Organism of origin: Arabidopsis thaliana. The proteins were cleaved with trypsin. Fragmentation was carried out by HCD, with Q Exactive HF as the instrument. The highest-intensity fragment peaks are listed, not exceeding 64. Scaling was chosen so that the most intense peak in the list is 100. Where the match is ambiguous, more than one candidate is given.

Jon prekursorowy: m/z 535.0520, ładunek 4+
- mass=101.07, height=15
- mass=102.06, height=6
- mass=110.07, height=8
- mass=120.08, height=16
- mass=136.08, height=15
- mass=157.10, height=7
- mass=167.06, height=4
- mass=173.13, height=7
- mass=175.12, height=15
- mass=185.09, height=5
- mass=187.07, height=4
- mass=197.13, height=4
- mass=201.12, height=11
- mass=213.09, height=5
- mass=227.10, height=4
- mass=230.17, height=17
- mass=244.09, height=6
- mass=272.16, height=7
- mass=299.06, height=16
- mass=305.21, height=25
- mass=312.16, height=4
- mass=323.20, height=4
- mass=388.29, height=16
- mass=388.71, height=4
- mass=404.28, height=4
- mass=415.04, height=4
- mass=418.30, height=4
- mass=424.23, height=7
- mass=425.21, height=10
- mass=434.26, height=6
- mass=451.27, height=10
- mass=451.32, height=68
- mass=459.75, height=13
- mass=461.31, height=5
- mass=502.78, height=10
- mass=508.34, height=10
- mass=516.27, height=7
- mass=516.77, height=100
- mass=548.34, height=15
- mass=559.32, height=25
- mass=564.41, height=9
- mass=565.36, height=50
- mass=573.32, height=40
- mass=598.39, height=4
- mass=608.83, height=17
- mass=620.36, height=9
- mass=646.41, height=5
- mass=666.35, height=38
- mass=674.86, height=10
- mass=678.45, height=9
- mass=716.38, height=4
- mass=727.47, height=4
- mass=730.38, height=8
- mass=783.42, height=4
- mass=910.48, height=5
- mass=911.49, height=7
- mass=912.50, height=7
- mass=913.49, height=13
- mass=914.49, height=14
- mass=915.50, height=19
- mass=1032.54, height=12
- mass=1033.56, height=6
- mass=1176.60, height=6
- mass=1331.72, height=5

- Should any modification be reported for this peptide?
  Yes, it is modified: a TMTpro tag on the N-terminus and a TMTpro tag on K14.

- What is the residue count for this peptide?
  A total of 14 residues.

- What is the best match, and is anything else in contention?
  #1 [+304.2071]-ARDEAANLADQLNK[+304.2071]: secure, 99%

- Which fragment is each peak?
  y1 451.32; y2 565.36; y3 678.45; b4^2+ 388.71; b5^2+ 424.23; b6^2+ 459.75; b7 1032.54; b7^2+ 516.77; b8^2+ 573.32; b9^2+ 608.83; b10^2+ 666.35; b11^2+ 730.38; y2-NH3 548.34; int. AD 187.07; int. DQ 244.09; Q immonium 101.07; E immonium 102.06; whole tag 305.21

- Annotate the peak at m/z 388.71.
  The ion b4^2+ gives the peak at m/z 388.71; it corresponds to the first 4 residues (ARDE), charge 2+.